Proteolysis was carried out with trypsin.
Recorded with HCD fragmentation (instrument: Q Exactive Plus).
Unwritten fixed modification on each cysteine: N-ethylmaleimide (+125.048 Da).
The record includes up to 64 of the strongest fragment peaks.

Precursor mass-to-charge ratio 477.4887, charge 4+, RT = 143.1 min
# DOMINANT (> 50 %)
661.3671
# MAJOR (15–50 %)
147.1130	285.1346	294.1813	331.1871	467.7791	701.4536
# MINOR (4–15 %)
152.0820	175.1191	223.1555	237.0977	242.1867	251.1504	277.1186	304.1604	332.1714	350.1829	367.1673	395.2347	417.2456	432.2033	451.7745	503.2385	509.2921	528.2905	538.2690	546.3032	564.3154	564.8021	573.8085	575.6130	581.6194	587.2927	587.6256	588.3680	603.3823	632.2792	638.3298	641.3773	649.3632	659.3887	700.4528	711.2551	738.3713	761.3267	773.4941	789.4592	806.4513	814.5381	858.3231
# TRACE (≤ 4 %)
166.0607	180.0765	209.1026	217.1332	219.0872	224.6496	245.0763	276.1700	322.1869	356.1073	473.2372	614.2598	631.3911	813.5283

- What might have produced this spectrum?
  FFHAEEEDIKPFLER
ID confidence: very high
Alternatives: none close

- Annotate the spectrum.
  661.3671 y5+, 331.1871 y5++, 285.1346 int FH, 432.2033 b3+, 395.2347 y6++, 175.1191 y1+, 546.3032 y4-H2O+, 564.3154 y4+, 509.2921 y8++, 632.2792 b5+, 738.3713 y12++, 417.2456 y3+, 789.4592 y6+, 761.3267 b6+, 242.1867 int IK, 503.2385 b4+, 304.1604 y2+, 538.2690 y13+++, 587.6256 y14+++ iso1, 638.3298 y10++, 564.8021 y9-H2O++, 573.8085 y9++, 587.2927 y14+++, 451.7745 y7++, 322.1869 y5-H2O++, 245.0763 int ED, 209.1026 int HA, 473.2372 parent-NH3++++

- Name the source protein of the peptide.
  U5 small nuclear ribonucleoprotein 200 kDa helicase (Brr2, Q9VUV9), residues 1588 to 1602.

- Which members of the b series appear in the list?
  b3, b4, b5 and b6.

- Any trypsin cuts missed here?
  Zero missed sites.

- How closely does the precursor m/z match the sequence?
  Computed m/z 477.4888, giving -0.2 ppm error.